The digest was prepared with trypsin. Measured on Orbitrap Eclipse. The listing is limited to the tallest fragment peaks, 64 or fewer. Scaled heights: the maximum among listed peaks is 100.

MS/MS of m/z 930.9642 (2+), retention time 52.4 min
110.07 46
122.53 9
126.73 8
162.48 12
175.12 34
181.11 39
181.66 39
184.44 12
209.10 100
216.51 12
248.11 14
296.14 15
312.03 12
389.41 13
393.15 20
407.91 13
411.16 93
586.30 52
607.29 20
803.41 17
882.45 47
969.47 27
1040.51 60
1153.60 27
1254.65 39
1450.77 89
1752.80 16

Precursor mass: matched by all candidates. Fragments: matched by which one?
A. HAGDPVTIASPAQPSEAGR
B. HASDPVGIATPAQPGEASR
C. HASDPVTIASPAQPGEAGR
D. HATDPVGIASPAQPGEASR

C = HASDPVTIASPAQPGEAGR. The b and y ions that match come to 2 for A, 7 for B, 12 for C and 2 for D.

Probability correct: 99%
Fragment assignments: immonium H = 110.07, y1 = 175.12, a2 = 181.11, b2 = 209.10, b3 = 296.14, b4-H2O = 393.15, b4 = 411.16, y6 = 586.30, b6 = 607.29, b8-H2O = 803.41, y9 = 882.45, y10 = 969.47, y11 = 1040.51, y12 = 1153.60, y13 = 1254.65, y15 = 1450.77